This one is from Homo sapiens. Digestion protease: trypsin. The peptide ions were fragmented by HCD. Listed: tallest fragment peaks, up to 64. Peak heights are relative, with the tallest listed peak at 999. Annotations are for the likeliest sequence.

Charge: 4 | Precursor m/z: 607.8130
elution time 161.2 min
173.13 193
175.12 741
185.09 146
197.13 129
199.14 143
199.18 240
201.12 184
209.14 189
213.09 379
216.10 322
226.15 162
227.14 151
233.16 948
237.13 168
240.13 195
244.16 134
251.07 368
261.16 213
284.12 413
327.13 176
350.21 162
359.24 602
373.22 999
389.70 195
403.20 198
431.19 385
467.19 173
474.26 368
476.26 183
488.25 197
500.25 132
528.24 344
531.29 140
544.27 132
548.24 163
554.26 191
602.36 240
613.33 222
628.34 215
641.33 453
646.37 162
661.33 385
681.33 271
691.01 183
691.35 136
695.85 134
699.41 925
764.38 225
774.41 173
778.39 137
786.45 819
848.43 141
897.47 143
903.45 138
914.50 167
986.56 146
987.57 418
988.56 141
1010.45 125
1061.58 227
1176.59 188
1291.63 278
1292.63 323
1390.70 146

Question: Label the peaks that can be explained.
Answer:
y1 +R 175.12
y3 +LA 359.24
y4 +D 474.26
y5 +K 602.36
y6 +P 699.41
y6^2 350.21
y7 +S 786.45
y8 +Q 914.50
y9 +F 1061.58
y9^2 531.29
y10 +D 1176.59
y11 +D 1291.63
y12 +V 1390.70
y12^2 695.85
y13^2 +H 764.38
y18^3 691.01
b2 +FL 261.16
b6 641.33
y8-NH3 897.47
a2 233.16
a6 613.33
int. SP 185.09
int. HV-CO 209.14
int. PD 213.09
int. QS 216.10
int. PK 226.15
int. HV 237.13
int. PDA 284.12
int. PDAF 431.19
int. HVDD 467.19
int. PPDAF 528.24
int. PDAFI 544.27
y11 13C 1292.63

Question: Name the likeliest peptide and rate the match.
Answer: FLPPDAFIHVDDFQSPKDLAR
ID confidence: 99%
Runners-up: none

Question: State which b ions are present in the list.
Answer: b2 and b6.

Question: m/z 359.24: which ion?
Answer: Ion y3 is the peak at m/z 359.24: the last 3 residues (LAR), charge 1+.

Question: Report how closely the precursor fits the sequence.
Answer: Error +0.2 ppm vs. calculated m/z 607.8129.